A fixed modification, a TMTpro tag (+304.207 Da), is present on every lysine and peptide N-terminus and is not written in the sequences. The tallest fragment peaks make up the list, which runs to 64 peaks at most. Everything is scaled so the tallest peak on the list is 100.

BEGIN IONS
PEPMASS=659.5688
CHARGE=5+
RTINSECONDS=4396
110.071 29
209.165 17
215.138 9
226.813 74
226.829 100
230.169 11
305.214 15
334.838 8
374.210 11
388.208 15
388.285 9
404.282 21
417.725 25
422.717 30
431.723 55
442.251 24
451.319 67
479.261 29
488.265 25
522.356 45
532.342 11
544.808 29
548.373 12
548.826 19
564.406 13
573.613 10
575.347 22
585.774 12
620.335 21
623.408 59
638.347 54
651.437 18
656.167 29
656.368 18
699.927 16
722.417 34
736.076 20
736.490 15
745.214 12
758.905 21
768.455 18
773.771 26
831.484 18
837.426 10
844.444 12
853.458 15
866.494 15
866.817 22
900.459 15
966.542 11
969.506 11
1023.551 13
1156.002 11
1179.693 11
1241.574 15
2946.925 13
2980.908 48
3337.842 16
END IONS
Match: MTTHSLLIADELEHKDEASLK
Chance of being right: 0.99
Elemental formula: C126[13C]21H244N30[15N]6O45S; Share of listed intensity explained: 41%; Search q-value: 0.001; From protein: Universal stress protein (Bd3193, Q6MIG5); Protein's organism: Bdellovibrio bacteriovorus
Peak assignments: [(110.071, "immonium H"), (305.214, "intact tag"), (388.208, "b4²⁺"), (422.717, "b5-H2O²⁺"), (431.723, "b5²⁺"), (451.319, "y1"), (479.261, "b6-H2O²⁺"), (488.265, "b6²⁺"), (544.808, "b7²⁺"), (564.406, "y2"), (620.335, "b3-H2O"), (638.347, "b3"), (651.437, "y3"), (656.167, "precursor-NH3⁵⁺"), (656.368, "precursor-NH3⁵⁺ iso1"), (699.927, "y7²⁺"), (736.076, "y14³⁺"), (758.905, "b11²⁺"), (768.455, "y8²⁺"), (773.771, "y15³⁺"), (966.542, "y6")]
Probably co-isolated: VGNFMDDSAITAK (3+, m/z 659.69): y2 522.356, b3 575.347, y3 623.408, b4 722.417, y4 736.490, b5 853.458, b9 1241.574

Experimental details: organism=Bdellovibrio bacteriovorus HD100. The digestion used trypsin. The instrument was Orbitrap Fusion Lumos.